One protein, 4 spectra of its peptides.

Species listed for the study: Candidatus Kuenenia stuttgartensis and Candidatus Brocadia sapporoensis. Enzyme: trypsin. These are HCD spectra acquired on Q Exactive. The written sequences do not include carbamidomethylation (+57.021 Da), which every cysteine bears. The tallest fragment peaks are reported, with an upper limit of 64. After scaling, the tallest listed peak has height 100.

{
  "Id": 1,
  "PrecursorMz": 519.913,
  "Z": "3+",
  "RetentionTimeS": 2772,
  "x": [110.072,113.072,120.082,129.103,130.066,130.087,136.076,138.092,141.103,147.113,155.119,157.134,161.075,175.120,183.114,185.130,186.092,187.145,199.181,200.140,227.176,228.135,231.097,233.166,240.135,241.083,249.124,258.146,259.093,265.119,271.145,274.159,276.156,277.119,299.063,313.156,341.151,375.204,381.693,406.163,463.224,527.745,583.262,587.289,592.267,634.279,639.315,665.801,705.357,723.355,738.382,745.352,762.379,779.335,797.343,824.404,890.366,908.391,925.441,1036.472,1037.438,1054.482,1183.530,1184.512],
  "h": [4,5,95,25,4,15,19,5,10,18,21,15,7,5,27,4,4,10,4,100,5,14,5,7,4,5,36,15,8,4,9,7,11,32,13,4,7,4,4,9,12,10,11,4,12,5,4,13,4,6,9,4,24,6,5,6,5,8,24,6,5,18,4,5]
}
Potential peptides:
- NLFEEYGGRSEEK: 99%
Annotation: 147.113 y1, 276.156 y2, 705.357 y6, 762.379 y7, 381.693 y7^2, 925.441 y8, 463.224 y8^2, 1054.482 y9, 527.745 y9^2, 1183.530 y10, 592.267 y10^2, 665.801 y11^2, 228.135 b2, 375.204 b3, 129.103 y1-18, 130.087 y1-17, 258.146 y2-18, 745.352 y7-17, 1036.472 y9-18, 583.262 y10-18^2, 200.140 a2, 231.097 int EE-28, 241.083 int EE-18, 249.124 int FE-28, 259.093 int EE, 277.119 int FE, 406.163 int FEE, 120.082 imm F, 136.076 imm Y

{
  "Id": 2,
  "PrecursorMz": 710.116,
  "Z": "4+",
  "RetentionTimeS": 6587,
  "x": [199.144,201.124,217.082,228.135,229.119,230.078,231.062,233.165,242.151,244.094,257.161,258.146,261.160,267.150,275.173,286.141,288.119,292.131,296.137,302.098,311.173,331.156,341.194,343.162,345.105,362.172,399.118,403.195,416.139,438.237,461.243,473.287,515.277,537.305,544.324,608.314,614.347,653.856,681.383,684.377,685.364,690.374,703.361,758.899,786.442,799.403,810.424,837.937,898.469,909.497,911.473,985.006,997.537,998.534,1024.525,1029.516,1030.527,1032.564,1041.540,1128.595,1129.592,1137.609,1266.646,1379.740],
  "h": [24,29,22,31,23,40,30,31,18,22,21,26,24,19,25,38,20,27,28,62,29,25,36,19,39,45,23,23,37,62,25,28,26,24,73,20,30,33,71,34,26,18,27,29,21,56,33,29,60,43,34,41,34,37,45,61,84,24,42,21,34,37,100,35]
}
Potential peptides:
- AGLNDDAVLFFSAHIELDVEHAANIR: 99%
Annotation: 473.287 y4, 544.324 y5, 681.383 y6, 341.194 y6^2, 810.424 y7, 909.497 y8, 1024.525 y9, 1137.609 y10, 1266.646 y11, 1379.740 y12, 690.374 y12^2, 758.899 y13^2, 837.937 y15^2, 911.473 y16^2, 985.006 y17^2, 1041.540 y18^2, 242.151 b3, 898.469 b17-18^2, 286.141 int DAV, 296.137 int SAH, 302.098 int DDA, 343.162 int LND, 345.105 int NDD

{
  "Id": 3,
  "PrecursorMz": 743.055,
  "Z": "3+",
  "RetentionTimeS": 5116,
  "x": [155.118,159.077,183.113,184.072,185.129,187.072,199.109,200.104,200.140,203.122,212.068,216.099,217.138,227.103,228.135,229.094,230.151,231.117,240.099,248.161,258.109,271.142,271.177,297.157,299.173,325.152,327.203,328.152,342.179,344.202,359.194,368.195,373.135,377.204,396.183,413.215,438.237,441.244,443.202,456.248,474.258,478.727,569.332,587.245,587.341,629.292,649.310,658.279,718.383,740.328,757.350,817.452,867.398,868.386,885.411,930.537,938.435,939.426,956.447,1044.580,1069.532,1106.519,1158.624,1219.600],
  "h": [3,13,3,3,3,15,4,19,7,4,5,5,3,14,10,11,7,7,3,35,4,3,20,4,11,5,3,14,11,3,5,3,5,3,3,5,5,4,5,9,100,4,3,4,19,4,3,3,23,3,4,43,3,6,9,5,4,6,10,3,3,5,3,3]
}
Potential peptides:
- AAGVNTDQQALNNIVMLPETK: 99%
Annotation: 248.161 y2, 377.204 y3, 474.258 y4, 587.341 y5, 718.383 y6, 817.452 y7, 930.537 y8, 1044.580 y9, 1158.624 y10, 200.104 b3, 299.173 b4, 413.215 b5, 629.292 b7, 757.350 b8, 885.411 b9, 956.447 b10, 1069.532 b11, 230.151 y2-18, 359.194 y3-18, 456.248 y4-18, 569.332 y5-18, 740.328 b8-17, 867.398 b9-18, 868.386 b9-17, 938.435 b10-18, 939.426 b10-17, 271.177 a4, 185.129 int AL, 199.109 int PE-28, 200.140 int LN-28, 203.122 int VM-28, 216.099 int NT, 227.103 int PE, 228.135 int LN, 229.094 int NN, 231.117 int VM, 271.142 int GVN, 327.203 int NIV, 328.152 int PET, 342.179 int LNN, 344.202 int IVM

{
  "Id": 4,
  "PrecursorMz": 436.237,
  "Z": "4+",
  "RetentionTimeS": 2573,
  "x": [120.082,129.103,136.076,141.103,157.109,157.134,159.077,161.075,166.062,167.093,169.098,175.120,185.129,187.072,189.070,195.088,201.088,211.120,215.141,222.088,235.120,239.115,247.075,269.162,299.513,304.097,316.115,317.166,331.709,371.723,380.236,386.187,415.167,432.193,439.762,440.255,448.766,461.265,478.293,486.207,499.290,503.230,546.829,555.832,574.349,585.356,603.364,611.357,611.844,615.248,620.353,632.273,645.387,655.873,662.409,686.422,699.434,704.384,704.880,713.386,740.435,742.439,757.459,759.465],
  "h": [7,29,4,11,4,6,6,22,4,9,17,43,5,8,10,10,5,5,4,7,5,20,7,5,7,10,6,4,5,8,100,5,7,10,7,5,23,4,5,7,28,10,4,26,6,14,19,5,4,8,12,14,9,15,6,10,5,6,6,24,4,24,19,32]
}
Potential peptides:
- KGMDAELTHPAIFRR: 99%
Annotation: 175.120 y1, 478.293 y3, 662.409 y5, 331.709 y5^2, 759.465 y6, 380.236 y6^2, 448.766 y7^2, 299.513 y7^3, 499.290 y8^2, 555.832 y9^2, 620.353 y10^2, 655.873 y11^2, 713.386 y12^2, 317.166 b3, 432.193 b4, 503.230 b5, 632.273 b6, 157.109 y1-18, 461.265 y3-17, 574.349 y4-17, 645.387 y5-17, 742.439 y6-17, 371.723 y6-17^2, 440.255 y7-17^2, 546.829 y9-18^2, 611.844 y10-17^2, 704.384 y12-18^2, 169.098 b2-17, 415.167 b4-17, 486.207 b5-17, 615.248 b6-17, 157.134 int AI-28, 159.077 int DA-28, 161.075 int GM-28, 185.129 int AI, 187.072 int DA, 189.070 int GM, 201.088 int AE, 211.120 int TH-28, 215.141 int LT, 235.120 int HP, 239.115 int TH, 247.075 int MD, 304.097 int GMD, 316.115 int DAE, 585.356 int PAIFR, 120.082 imm F, 704.880 y12-18^2 iso1

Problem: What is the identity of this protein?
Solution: Putative PQQ biosynthesis protein C (pqqC, Q1PYI1, Kuenenia stuttgartiensis).

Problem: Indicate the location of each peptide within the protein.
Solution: NLFEEYGGRSEEK (77-89), KGMDAELTHPAIFRR (90-104), AAGVNTDQQALNNIVMLPETK (108-128), AGLNDDAVLFFSAHIELDVEHAANIR (171-196).

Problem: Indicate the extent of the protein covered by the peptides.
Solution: Of 236 residues, they cover 75 (32%).